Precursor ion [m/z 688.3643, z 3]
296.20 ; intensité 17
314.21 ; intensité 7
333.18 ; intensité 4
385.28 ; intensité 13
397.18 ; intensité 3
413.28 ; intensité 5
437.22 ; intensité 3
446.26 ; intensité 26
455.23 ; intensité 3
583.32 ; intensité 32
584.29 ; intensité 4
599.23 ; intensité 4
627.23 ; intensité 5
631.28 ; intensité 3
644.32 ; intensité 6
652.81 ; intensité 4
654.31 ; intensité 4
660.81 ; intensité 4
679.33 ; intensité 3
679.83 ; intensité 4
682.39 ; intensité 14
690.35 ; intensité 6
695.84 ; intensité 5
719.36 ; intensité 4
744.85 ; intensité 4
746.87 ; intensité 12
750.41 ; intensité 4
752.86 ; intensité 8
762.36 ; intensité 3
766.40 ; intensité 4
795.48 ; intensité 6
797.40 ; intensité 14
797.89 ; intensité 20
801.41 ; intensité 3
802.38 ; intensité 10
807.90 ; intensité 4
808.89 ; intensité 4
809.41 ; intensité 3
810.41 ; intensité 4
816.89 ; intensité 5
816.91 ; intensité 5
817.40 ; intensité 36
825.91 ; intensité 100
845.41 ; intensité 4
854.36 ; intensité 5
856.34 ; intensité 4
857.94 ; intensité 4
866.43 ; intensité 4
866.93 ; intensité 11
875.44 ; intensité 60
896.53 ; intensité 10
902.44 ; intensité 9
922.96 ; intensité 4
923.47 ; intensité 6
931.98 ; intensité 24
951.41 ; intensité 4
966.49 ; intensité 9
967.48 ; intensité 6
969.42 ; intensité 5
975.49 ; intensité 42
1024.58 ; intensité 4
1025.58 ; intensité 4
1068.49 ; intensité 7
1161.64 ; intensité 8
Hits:
1. ISLVGTGC(+57.02)NHQTLVHLADK, probability 0.99
Modifications: carbamidomethylation on C8; Theoretical neutral mass: 2062.0630 Da; Error: +3.9 ppm; Matched intensity: 78%; Protein match: Ubiquinol cytochrome c reductase (B3G4T7); Location: 130-148
Fragment assignments:
| m/z | ion |
|---|---|
| 333.18 | y3 |
| 446.26 | y4 |
| 583.32 | y5 |
| 682.39 | y6 |
| 795.48 | y7 |
| 896.53 | y8 |
| 1024.58 | y9 |
| 1161.64 | y10 |
| 746.87 | y13²⁺ |
| 797.40 | y14²⁺ |
| 825.91 | y15²⁺ |
| 875.44 | y16²⁺ |
| 931.98 | y17²⁺ |
| 975.49 | y18²⁺ |
| 314.21 | b3 |
| 413.28 | b4 |
| 902.44 | b9 |
| 584.29 | b11²⁺ |
| 809.41 | b15²⁺ |
| 816.91 | y15-H2O²⁺ |
| 817.40 | y15-NH3²⁺ |
| 866.43 | y16-H2O²⁺ |
| 866.93 | y16-NH3²⁺ |
| 922.96 | y17-H2O²⁺ |
| 923.47 | y17-NH3²⁺ |
| 966.49 | y18-H2O²⁺ |
| 296.20 | b3-H2O |
| 385.28 | a4 |
| 437.22 | internal HLAD |
| 797.89 | y14²⁺+i |
| 1025.58 | y9+i |

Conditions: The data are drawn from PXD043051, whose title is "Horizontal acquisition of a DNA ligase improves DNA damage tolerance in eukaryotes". Derived from Adineta vaga. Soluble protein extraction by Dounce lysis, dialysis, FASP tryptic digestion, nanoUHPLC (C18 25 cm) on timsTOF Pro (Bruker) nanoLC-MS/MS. Experimental condition: material: whole animal soluble protein extract. The protein sample was treated with trypsin for digestion. Spectra from timsTOF Pro.